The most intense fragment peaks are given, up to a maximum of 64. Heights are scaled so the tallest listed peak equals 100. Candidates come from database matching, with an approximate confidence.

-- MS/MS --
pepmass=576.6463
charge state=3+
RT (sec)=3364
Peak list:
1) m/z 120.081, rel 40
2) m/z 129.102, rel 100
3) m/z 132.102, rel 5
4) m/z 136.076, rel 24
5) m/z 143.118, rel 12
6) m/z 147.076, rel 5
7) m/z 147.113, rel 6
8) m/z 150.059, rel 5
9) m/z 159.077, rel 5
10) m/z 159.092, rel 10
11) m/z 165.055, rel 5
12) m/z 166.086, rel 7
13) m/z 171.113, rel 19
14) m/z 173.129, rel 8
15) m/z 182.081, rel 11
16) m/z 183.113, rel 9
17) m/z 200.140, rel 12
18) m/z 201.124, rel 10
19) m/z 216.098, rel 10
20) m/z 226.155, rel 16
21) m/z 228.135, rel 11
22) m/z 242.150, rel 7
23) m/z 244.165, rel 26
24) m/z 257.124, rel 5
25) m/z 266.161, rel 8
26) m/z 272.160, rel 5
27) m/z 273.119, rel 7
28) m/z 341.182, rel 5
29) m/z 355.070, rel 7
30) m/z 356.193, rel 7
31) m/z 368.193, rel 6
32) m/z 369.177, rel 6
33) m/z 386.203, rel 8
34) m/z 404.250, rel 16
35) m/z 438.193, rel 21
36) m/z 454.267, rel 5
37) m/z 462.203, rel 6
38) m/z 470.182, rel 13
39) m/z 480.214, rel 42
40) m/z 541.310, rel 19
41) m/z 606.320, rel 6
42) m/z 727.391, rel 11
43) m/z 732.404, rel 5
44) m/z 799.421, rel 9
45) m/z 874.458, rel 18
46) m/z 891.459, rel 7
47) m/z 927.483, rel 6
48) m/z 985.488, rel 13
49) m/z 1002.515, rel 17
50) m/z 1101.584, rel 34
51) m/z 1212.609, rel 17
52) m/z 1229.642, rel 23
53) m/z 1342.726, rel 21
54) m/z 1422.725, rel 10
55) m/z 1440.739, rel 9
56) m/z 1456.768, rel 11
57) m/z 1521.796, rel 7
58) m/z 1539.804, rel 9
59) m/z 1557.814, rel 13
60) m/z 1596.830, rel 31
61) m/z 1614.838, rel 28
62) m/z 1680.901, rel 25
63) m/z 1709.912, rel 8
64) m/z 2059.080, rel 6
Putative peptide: LGTNLQVQFWHKTVG (almost certain, 99%)
Calculated mass: 1726.9155 Da
Backbone bonds with an ion: 11 of 14
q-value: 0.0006
Source protein: Deoxyribonuclease-2-alpha (DNASE2, O00115)
Location: 247-261
Measured neutral mass: 1726.917 Da
Residues whose order the peaks leave open: K12-G15
Interpreted peaks:
120.081: Imm-F
143.118: a2
159.077: internal GT
159.092: Imm-W
171.113: b2
173.129: internal TV-28
183.113: internal TV-18
200.140: internal NL-28
201.124: internal TV
216.098: internal TN
228.135: internal NL
242.150: internal LQ
244.165: a3
266.161: internal HK
272.160: b3
273.119: internal GTN
356.193: internal NLQ
368.193: b4-18
369.177: b4-17
386.203: b4
404.250: y4
541.310: y5
606.320: y10-18^2
727.391: y6
874.458: y7
985.488: y8-17
1002.515: y8
1101.584: y9
1212.609: y10-17
1229.642: y10
1342.726: y11
1456.768: y12
1539.804: y13-18
1557.814: y13
1596.830: y14-18
1614.838: y14

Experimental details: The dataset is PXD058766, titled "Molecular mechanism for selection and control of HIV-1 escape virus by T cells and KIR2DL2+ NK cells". Species in the dataset: Homo sapiens and Human immunodeficiency virus 1. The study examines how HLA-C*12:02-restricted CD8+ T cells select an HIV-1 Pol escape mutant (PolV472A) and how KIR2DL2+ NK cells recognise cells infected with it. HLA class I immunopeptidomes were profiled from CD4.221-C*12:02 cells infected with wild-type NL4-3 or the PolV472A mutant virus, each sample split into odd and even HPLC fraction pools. Sample details: strain: CD4.221-C*12:02; material: B lymphoblastoid cells; treatment: HIV-1 NL4-3 PolV472A infection; genotype: virus Pol V472A mutant; time: 3 days post infection; extract: HLA class I peptides (W6/32 immunoprecipitation); fraction: even fraction pool. No protease digestion was performed before the peptides were measured. Run on Q Exactive HF.